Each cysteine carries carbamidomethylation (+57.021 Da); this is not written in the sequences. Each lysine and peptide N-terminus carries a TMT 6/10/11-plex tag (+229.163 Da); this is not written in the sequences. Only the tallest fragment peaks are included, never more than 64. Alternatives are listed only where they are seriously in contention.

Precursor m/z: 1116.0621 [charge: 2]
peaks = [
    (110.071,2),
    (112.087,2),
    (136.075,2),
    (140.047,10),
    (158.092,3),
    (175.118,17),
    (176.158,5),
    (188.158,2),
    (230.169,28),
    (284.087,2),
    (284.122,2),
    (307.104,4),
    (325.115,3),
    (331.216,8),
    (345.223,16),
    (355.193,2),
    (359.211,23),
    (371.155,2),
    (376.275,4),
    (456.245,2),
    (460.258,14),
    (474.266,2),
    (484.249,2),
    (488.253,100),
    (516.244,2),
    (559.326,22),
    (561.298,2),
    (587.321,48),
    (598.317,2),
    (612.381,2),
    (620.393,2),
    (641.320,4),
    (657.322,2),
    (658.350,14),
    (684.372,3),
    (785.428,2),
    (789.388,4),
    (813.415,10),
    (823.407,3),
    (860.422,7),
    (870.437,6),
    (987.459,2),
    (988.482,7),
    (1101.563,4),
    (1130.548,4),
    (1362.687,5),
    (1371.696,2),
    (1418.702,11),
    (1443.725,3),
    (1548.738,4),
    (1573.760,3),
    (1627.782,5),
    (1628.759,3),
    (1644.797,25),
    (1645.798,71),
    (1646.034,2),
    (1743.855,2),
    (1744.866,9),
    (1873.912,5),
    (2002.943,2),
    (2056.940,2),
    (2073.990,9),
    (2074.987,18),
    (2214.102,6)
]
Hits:
#1 EEVPEGPYLQAMPSEGLR	confident
PTMs: only the fixed ones
Elemental formula: C95[13C]4H156N23[15N]O32S
Mass error: -2.1 ppm
Cleavages seen: 15 of 17
Protein's organism: Nematostella vectensis
Measured neutral mass: 2230.110 Da
Order not shown by the fragments: P7-Y8, G16-L17
Fragment assignments:
m/z 112.087: immonium R-NH3
m/z 136.075: immonium Y
m/z 158.092: y1-NH3
m/z 175.118: y1
m/z 230.169: tag ion
m/z 284.122: internal PEG
m/z 331.216: a1
m/z 345.223: y3
m/z 359.211: b1
m/z 371.155: internal PSEG
m/z 460.258: a2
m/z 474.266: y4
m/z 488.253: b2
m/z 559.326: a3
m/z 561.298: y5
m/z 587.321: b3
m/z 641.320: y6-NH3
m/z 657.322: internal PEGPYL
m/z 658.350: y6
m/z 684.372: b4
m/z 789.388: y7
m/z 813.415: b5
m/z 860.422: y8
m/z 870.437: b6
m/z 988.482: y9
m/z 1101.563: y10
m/z 1130.548: b8
m/z 1371.696: b10
m/z 1418.702: y13
m/z 1573.760: b12
m/z 1627.782: y15-NH3
m/z 1644.797: y15
m/z 1743.855: y16

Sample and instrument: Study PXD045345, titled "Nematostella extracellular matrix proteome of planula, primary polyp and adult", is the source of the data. Organism(s): Nematostella vectensis. Sample details: material: decellularized mesoglea (extracellular matrix). The proteins were cleaved with trypsin. Measured on Q Exactive.